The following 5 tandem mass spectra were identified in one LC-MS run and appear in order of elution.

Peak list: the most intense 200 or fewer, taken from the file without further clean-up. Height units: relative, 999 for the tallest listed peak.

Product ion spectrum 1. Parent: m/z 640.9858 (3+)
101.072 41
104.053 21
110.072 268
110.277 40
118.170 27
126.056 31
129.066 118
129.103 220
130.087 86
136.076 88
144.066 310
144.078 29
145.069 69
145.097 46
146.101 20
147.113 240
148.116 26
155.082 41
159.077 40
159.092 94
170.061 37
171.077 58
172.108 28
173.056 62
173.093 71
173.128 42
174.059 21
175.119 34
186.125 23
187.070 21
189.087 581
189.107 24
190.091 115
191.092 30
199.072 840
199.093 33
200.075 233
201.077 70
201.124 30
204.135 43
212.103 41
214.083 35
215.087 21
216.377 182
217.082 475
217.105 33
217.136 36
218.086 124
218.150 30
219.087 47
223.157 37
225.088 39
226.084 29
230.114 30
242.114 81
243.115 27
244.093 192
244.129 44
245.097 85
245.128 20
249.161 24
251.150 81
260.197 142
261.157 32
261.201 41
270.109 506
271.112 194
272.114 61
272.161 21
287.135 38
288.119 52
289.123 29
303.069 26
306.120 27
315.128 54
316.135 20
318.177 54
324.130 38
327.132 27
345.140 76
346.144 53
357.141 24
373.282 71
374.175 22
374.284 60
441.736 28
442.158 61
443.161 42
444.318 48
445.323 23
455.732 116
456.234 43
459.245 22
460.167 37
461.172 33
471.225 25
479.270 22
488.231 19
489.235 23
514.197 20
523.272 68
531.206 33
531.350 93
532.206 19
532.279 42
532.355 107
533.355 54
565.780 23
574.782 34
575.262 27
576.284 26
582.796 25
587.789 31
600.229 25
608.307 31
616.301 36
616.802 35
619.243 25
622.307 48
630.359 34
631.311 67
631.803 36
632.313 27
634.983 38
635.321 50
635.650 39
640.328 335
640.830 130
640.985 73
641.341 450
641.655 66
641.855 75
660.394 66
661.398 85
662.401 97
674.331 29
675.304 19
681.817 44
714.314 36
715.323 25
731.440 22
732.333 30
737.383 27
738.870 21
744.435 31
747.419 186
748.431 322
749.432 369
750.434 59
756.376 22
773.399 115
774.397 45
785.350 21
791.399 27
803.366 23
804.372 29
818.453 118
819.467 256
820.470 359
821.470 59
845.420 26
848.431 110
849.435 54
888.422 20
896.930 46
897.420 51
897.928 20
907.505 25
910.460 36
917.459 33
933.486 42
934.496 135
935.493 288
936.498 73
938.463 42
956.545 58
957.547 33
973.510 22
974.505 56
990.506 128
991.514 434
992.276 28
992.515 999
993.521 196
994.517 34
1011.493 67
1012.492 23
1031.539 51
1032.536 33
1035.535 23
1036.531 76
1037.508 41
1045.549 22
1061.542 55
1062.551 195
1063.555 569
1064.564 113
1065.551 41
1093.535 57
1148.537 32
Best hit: KGQTC[+57.0215]VVHYTGMLQNGK
How sure: 90%
Formula: C81H133N25O25S2; Species: Homo sapiens; Order not shown by the fragments: Q3-C5, L13-Q14
Ions assigned: 147.113 = y1, 204.135 = y2, 318.177 = y3, 848.431 = y8, 1011.493 = y9, 574.782 = y10++, 896.930 = y16++, 186.125 = b2, 575.262 = b5, 674.331 = b6, 773.399 = b7, 910.460 = b8, 455.732 = b8++, 587.789 = b10++, 616.301 = b11++, 681.817 = b12++, 129.103 = y1-H2O, 130.087 = y1-NH3, 565.780 = y10-H2O++, 888.422 = y16-NH3++, 756.376 = b7-NH3, 634.983 = parent-H2O+++, 640.985 = parent+++, 101.072 = immonium Q, 104.053 = immonium M, 110.072 = immonium H, 136.076 = immonium Y, 148.116 = y1 isotope, 456.234 = b8++ isotope, 616.802 = b11++ isotope, 635.321 = parent-H2O+++ isotope, 635.650 = parent-H2O+++ 2nd isotope, 774.397 = b7 isotope, 849.435 = y8 isotope, 1012.492 = y9 isotope

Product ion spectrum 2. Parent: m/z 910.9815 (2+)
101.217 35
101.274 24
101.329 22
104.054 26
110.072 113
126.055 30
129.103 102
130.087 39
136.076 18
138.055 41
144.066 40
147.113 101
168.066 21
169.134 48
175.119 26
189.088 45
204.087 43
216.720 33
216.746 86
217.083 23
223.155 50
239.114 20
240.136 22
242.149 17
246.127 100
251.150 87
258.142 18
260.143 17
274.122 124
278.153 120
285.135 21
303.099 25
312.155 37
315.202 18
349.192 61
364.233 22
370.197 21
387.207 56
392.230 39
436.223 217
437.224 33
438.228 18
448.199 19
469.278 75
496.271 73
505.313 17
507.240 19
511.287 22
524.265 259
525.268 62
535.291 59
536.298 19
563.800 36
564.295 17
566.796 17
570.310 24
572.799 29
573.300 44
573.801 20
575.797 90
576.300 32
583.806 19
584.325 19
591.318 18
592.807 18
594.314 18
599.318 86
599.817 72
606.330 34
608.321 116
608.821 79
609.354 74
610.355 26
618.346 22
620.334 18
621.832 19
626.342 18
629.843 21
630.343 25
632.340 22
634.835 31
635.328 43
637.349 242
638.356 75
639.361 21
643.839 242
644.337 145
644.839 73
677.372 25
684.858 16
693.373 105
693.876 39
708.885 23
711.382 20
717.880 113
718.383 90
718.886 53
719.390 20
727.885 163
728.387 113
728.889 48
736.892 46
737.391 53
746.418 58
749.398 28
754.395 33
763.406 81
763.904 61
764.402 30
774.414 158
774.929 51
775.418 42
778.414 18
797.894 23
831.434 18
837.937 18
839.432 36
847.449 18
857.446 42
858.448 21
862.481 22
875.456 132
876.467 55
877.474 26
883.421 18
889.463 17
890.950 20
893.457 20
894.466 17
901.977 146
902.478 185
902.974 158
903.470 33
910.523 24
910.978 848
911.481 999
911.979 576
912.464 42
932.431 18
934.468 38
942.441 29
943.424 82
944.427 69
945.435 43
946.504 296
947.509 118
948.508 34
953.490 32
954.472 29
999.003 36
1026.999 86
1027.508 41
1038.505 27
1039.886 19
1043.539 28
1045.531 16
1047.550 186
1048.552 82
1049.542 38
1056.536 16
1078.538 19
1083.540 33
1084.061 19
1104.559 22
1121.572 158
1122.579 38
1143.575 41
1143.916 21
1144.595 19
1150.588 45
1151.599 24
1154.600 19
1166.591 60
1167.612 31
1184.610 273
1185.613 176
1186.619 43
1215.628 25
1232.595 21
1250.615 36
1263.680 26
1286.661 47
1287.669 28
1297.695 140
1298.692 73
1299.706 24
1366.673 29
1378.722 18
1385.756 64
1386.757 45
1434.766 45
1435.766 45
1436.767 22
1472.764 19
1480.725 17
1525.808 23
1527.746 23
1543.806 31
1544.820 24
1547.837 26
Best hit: C[+57.0215]IIHLHTPATAAVSAMK
How sure: 99%
Formula: C79H133N23O22S2; Species: Homo sapiens; Order not shown by the fragments: C1-I2, P8-A9
Ions assigned: 147.113 = y1, 278.153 = y2, 349.192 = y3, 436.223 = y4, 535.291 = y5, 606.330 = y6, 677.372 = y7, 778.414 = y8, 946.504 = y10, 1047.550 = y11, 1184.610 = y12, 592.807 = y12++, 1297.695 = y13, 1434.766 = y14, 717.880 = y14++, 1547.837 = y15, 274.122 = b2, 387.207 = b3, 524.265 = b4, 637.349 = b5, 774.414 = b6, 875.456 = b7, 1043.539 = b9, 1144.595 = b10, 572.799 = b10++, 1215.628 = b11, 608.321 = b11++, 1286.661 = b12, 643.839 = b12++, 693.373 = b13++, 1472.764 = b14, 736.892 = b14++, 1543.806 = b15, 837.937 = b16++, 129.103 = y1-H2O, 130.087 = y1-NH3, 260.143 = y2-H2O, 831.434 = y9-H2O, 1166.591 = y12-H2O, 583.806 = y12-H2O++, 857.446 = b7-H2O, 563.800 = b10-H2O++, 599.318 = b11-H2O++, 634.835 = b12-H2O++, 727.885 = b14-H2O++, 1525.808 = b15-H2O, 763.406 = b15-H2O++, 246.127 = a2, 496.271 = a4, 609.354 = a5, 746.418 = a6, 901.977 = parent-H2O++, 910.978 = parent++, 223.155 = int. IH-CO, 239.114 = int. HT, 242.149 = int. AAV, 251.150 = int. IH, 364.233 = int. IIH, 511.287 = int. PATAAV, 104.054 = immonium M, 110.072 = immonium H, 437.224 = y4 isotope, 438.228 = y4 2nd isotope, 525.268 = b4 isotope, 536.298 = y5 isotope, 599.817 = b11-H2O++ isotope, 608.821 = b11++ isotope, 610.355 = a5 isotope, 638.356 = b5 isotope, 639.361 = b5 2nd isotope, 644.337 = b12++ isotope, 644.839 = b12++ 2nd isotope, 693.876 = b13++ isotope, 718.383 = y14++ isotope, 718.886 = y14++ 2nd isotope, 719.390 = y14++ 3rd isotope, 728.387 = b14-H2O++ isotope, 728.889 = b14-H2O++ 2nd isotope, 737.391 = b14++ isotope, 763.904 = b15-H2O++ isotope, 764.402 = b15-H2O++ 2nd isotope, 775.418 = b6 isotope, 858.448 = b7-H2O isotope, 876.467 = b7 isotope, 877.474 = b7 2nd isotope, 902.478 = parent-H2O++ isotope, 902.974 = parent-H2O++ 2nd isotope, 903.470 = parent-H2O++ 3rd isotope, 911.481 = parent++ isotope, 911.979 = parent++ 2nd isotope, 947.509 = y10 isotope, 948.508 = y10 2nd isotope, 1048.552 = y11 isotope, 1185.613 = y12 isotope, 1186.619 = y12 2nd isotope, 1287.669 = b12 isotope, 1298.692 = y13 isotope, 1299.706 = y13 2nd isotope, 1435.766 = y14 isotope, 1436.767 = y14 2nd isotope, 1544.820 = b15 isotope

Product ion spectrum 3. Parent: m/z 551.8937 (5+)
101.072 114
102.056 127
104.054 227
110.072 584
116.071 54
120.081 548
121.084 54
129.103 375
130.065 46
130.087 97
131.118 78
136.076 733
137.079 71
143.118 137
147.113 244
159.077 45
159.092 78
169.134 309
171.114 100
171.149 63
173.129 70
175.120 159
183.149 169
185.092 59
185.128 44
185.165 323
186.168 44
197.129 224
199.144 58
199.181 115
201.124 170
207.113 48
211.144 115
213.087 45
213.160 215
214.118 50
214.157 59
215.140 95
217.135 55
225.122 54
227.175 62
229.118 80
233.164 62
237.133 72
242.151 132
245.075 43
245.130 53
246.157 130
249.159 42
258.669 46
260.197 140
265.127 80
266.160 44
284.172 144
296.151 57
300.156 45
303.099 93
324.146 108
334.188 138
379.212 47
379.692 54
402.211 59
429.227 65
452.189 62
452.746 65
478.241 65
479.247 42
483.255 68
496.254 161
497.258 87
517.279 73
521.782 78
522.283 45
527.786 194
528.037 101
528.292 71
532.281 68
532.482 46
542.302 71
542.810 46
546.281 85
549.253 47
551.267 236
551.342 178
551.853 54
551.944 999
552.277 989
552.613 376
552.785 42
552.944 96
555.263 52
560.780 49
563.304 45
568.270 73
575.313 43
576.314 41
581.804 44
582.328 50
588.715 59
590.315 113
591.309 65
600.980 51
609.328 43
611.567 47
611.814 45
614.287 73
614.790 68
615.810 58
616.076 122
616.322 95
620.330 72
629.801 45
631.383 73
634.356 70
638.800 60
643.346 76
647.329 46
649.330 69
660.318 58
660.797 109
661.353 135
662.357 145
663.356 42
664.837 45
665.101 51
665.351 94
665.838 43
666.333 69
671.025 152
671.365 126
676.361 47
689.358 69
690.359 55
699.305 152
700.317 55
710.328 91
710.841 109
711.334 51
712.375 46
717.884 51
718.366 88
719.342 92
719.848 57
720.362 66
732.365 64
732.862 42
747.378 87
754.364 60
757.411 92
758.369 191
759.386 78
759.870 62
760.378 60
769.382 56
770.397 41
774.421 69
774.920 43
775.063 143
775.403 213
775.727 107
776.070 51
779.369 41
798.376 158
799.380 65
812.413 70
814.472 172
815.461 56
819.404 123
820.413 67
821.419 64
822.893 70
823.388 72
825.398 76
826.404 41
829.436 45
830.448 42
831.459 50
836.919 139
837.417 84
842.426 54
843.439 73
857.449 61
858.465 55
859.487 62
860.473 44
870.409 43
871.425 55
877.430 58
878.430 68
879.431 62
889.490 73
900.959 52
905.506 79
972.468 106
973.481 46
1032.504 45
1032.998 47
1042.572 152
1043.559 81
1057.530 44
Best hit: VPVHPIVQQLHGNNIHFTDGYEIK
How sure: 90%
Formula: C126H191N35O35; Species: Homo sapiens; Order not shown by the fragments: V1-P2, V3-H4, P5-L10, G12-N14, T18-D19, G20-E22
Ions assigned: 147.113 = y1, 260.197 = y2, 609.328 = y5, 825.398 = y7, 972.468 = y8, 555.263 = y9++, 611.814 = y10++, 754.364 = y13++, 822.893 = y14++, 775.063 = y20+++, 197.129 = b2, 217.135 = b4++, 129.103 = y1-H2O, 130.087 = y1-NH3, 591.309 = y5-H2O, 660.318 = y11-NH3++, 169.134 = a2, 334.188 = int. PVH, 379.212 = int. QLH, 101.072 = immonium Q, 102.056 = immonium E, 110.072 = immonium H, 120.081 = immonium F, 136.076 = immonium Y, 121.084 = immonium F isotope, 137.079 = immonium Y isotope, 775.403 = y20+++ isotope, 823.388 = y14++ isotope, 826.404 = y7 isotope

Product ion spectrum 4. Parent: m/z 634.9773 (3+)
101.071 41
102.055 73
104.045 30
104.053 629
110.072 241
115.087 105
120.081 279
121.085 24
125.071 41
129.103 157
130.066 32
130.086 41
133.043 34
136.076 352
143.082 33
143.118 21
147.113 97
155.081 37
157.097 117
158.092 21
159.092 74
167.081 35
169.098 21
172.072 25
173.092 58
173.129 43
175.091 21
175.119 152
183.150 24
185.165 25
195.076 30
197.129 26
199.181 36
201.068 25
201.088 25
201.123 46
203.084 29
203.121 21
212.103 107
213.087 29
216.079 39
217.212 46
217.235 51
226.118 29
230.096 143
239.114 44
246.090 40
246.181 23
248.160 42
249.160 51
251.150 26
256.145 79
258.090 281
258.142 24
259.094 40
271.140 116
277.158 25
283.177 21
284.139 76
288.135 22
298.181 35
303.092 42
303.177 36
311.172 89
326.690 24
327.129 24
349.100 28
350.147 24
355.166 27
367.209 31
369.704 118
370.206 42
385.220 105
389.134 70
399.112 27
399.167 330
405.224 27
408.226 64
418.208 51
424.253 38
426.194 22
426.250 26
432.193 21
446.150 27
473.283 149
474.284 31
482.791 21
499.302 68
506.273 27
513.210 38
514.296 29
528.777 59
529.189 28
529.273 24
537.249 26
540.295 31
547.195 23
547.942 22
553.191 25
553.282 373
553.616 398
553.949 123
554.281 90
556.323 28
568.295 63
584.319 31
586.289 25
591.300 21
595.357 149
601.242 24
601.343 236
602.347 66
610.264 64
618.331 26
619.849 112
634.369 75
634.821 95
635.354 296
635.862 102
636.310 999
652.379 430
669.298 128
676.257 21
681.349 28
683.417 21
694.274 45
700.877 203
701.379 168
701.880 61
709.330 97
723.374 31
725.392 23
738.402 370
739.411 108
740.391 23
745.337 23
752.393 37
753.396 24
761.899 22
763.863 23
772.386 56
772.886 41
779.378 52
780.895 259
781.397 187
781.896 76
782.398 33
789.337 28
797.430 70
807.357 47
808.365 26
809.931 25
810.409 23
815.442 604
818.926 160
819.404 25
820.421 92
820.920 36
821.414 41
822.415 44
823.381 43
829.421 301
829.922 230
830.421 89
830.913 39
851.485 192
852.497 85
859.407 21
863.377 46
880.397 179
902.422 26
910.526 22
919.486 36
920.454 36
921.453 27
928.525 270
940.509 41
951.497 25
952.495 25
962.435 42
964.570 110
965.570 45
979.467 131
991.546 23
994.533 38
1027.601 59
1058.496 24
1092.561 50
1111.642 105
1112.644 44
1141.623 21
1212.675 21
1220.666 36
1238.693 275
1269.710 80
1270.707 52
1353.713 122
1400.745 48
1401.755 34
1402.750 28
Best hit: GGMPC[+57.0215]MGTFLLHQGIQR
How sure: 99%
Formula: C81H131N25O22S3; Species: Homo sapiens; Order not shown by the fragments: G1-M3, G14-I15
Ions assigned: 175.119 = y1, 303.177 = y2, 473.283 = y4, 601.343 = y5, 738.402 = y6, 369.704 = y6++, 851.485 = y7, 426.250 = y7++, 964.570 = y8, 482.791 = y8++, 1111.642 = y9, 556.323 = y9++, 1212.675 = y10, 1269.710 = y11, 1400.745 = y12, 700.877 = y12++, 780.895 = y13++, 829.421 = y14++, 553.282 = y14+++, 246.090 = b3, 158.092 = y1-NH3, 584.319 = y5-NH3, 772.386 = y13-NH3++, 820.421 = y14-H2O++, 349.100 = int. C[+57.0215]MG, 389.134 = int. MPC[+57.0215], 446.150 = int. GMPC[+57.0215], 694.274 = int. PC[+57.0215]MGTF, 101.071 = immonium Q, 104.053 = immonium M, 110.072 = immonium H, 120.081 = immonium F, 133.043 = immonium C(cam), 121.085 = immonium F isotope, 370.206 = y6++ isotope, 474.284 = y4 isotope, 553.616 = y14+++ isotope, 553.949 = y14+++ 2nd isotope, 554.281 = y14+++ 3rd isotope, 602.347 = y5 isotope, 701.379 = y12++ isotope, 701.880 = y12++ 2nd isotope, 739.411 = y6 isotope, 772.886 = y13-NH3++ isotope, 781.397 = y13++ isotope, 781.896 = y13++ 2nd isotope, 782.398 = y13++ 3rd isotope, 820.920 = y14-H2O++ isotope, 829.922 = y14++ isotope, 830.421 = y14++ 2nd isotope, 965.570 = y8 isotope, 1112.644 = y9 isotope, 1270.707 = y11 isotope, 1401.755 = y12 isotope, 1402.750 = y12 2nd isotope

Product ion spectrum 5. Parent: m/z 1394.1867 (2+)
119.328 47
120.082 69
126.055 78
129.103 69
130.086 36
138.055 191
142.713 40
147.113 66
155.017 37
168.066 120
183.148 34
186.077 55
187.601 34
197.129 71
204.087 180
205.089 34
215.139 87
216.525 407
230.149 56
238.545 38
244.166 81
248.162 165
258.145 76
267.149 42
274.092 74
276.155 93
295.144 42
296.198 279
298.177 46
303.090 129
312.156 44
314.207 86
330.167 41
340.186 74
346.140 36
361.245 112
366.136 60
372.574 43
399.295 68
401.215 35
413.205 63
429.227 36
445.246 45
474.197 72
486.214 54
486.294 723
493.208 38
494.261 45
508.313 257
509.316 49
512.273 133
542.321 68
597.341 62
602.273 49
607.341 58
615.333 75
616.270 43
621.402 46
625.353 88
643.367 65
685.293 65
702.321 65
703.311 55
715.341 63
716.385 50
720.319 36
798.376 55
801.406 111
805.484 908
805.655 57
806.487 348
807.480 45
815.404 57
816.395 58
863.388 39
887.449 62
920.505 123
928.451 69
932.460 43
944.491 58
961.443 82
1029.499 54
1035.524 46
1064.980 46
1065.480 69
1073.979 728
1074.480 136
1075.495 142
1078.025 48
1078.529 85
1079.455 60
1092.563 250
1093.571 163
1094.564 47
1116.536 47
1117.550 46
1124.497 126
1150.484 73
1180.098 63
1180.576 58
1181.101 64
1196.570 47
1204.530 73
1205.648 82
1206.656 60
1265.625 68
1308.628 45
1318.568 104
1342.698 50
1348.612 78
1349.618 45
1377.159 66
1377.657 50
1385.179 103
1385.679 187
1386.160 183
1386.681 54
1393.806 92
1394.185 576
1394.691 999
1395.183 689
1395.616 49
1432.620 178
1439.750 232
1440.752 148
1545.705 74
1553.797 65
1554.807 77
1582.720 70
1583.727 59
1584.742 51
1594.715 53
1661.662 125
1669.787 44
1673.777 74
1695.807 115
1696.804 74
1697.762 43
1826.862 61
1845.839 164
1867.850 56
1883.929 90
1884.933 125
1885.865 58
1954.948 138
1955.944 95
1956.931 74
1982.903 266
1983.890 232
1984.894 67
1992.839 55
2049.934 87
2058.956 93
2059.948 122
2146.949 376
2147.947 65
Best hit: GNSGLGFSIAGGTDNPHIGDDPSIFITK
How sure: 99%
Formula: C122H187N33O42; Species: Homo sapiens; Order not shown by the fragments: G1-N2, S3-L5, G6-F7, G12-D14, P22-S23
Ions assigned: 147.113 = y1, 248.162 = y2, 361.245 = y3, 508.313 = y4, 621.402 = y5, 805.484 = y7, 920.505 = y8, 1035.524 = y9, 1092.563 = y10, 1205.648 = y11, 1342.698 = y12, 1439.750 = y13, 1553.797 = y14, 1826.862 = y17, 1883.929 = y18, 1954.948 = y19, 1078.025 = y21++, 1180.098 = y23++, 1308.628 = y26++, 720.319 = b8, 1348.612 = b15, 1582.720 = b17, 1695.807 = b18, 1867.850 = b20, 1982.903 = b21, 129.103 = y1-H2O, 130.086 = y1-NH3, 230.149 = y2-H2O, 616.270 = b7-NH3, 702.321 = b8-H2O, 703.311 = b8-NH3, 815.404 = b9-H2O, 816.395 = b9-NH3, 1075.495 = b23-NH3++, 1385.179 = parent-H2O++, 1394.185 = parent++, 258.145 = int. SGL, 298.177 = int. PSI, 413.205 = int. DPSI, 445.246 = int. PSIF, 120.082 = immonium F, 509.316 = y4 isotope, 806.487 = y7 isotope, 1078.529 = y21++ isotope, 1093.571 = y10 isotope, 1094.564 = y10 2nd isotope, 1206.656 = y11 isotope, 1349.618 = b15 isotope, 1385.679 = parent-H2O++ isotope, 1394.691 = parent++ isotope, 1395.183 = parent++ 2nd isotope, 1440.752 = y13 isotope, 1554.807 = y14 isotope, 1583.727 = b17 isotope, 1584.742 = b17 2nd isotope, 1696.804 = b18 isotope, 1884.933 = y18 isotope, 1955.944 = y19 isotope, 1956.931 = y19 2nd isotope, 1983.890 = b21 isotope, 1984.894 = b21 2nd isotope
Looks chimeric with: LTVIDTPGFGDQINNENC[+57.0215]WEPIEK, charge 2, m/z 1395.16; its peaks: 215.139 = b2, 276.155 = y2, 314.207 = b3, 486.294 = y4, 542.321 = b5, 615.333 = y5, 643.367 = b6, 961.443 = y7, 1204.530 = y9, 1318.568 = y10, 1432.620 = y11, 1545.705 = y12, 2146.949 = y18

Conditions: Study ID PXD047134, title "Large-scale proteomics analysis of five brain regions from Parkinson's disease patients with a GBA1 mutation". The origin of the sample is Homo sapiens. Non-targeted proteomics of post-mortem brain tissue from Parkinson's disease patients with a GBA1 mutation, idiopathic Parkinson's disease patients and matched controls. The study asks how protein levels and pathways differ between these groups across five brain regions. The sample: material: brain tissue; clinical group: idiopathic Parkinson's disease. Enzyme used for proteolysis: trypsin. Note that the data were acquired on Q Exactive HF with HCD fragmentation.